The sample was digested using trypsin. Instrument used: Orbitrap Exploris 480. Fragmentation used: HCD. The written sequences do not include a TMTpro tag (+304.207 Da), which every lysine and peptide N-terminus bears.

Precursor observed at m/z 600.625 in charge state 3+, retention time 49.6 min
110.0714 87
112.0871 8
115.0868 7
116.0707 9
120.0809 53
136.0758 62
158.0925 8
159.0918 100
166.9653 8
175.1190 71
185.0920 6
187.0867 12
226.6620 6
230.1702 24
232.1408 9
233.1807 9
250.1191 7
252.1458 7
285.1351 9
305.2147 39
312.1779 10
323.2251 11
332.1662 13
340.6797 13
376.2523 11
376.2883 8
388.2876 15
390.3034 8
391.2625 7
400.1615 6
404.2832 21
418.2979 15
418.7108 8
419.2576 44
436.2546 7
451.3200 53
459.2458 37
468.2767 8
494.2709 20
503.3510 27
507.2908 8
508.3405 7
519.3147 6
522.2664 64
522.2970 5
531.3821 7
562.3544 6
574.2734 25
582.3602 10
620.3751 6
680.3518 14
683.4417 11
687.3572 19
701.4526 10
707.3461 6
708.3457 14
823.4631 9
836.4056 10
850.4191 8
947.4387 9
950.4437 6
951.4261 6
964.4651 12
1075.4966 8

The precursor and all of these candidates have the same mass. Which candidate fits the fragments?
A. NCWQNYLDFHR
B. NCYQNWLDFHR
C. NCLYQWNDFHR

Result: A, NCWQNYLDFHR.

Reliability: 0.99
Peaks accounted for:
159.0918: immonium W
110.0714: immonium H
175.1190: y1
522.2664: b2
136.0758: immonium Y
120.0809: immonium F
419.2576: b1
305.2147: intact tag
459.2458: y3
574.2734: y4
494.2709: a2
687.3572: y5
708.3457: b3
680.3518: a3
964.4651: y7
836.4056: b4
312.1779: y2
285.1351: int FH
947.4387: y7-NH3
112.0871: immonium R-NH3
850.4191: y6
158.0925: y1-NH3
1075.4966: y8-NH3
391.2625: a1
950.4437: b5
400.1615: int DFH